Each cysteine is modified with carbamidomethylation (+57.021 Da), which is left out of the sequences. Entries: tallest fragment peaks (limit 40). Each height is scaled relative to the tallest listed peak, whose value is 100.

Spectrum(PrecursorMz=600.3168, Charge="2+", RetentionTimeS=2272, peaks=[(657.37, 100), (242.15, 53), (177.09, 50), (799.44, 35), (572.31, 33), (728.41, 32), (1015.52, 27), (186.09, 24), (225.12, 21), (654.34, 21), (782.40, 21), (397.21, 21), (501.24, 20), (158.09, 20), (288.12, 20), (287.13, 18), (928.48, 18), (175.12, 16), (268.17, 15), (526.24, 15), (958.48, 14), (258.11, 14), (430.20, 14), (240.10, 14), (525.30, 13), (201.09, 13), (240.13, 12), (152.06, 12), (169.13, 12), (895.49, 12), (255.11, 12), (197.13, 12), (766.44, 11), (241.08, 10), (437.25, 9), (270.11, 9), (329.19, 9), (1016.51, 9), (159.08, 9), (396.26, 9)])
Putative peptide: LQKPVAEEQSA
Estimated confidence: fairly high, 90%
Modifications: none; Error: -0.3 ppm; Intensity explained: 31%; Bonds covered: 4 of 10; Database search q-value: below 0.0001; Protein's organism: Ruegeria pomeroyi; Observed mass: 1198.619 Da; Stretches of unproven order: L1-Q2, K3-E7, S10-A11
Labelled peaks: [(242.15, "b2+"), (177.09, "y2+"), (225.12, "b2-NH3+"), (397.21, "internal PVAE"), (288.12, "y3-NH3+"), (287.13, "y3-H2O+"), (268.17, "internal PVA"), (958.48, "y9+"), (895.49, "b8+"), (766.44, "b7+"), (159.08, "y2-H2O+"), (396.26, "internal KPVA")]

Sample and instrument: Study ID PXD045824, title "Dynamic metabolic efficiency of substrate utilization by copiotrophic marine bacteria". The study covers Alteromonas macleodii and Ruegeria pomeroyi DSS-3. Conditions of this sample: strain: DSS-3; material: cells; medium: glucose + acetate. The peptides result from digestion with trypsin. The instrument was Orbitrap Fusion.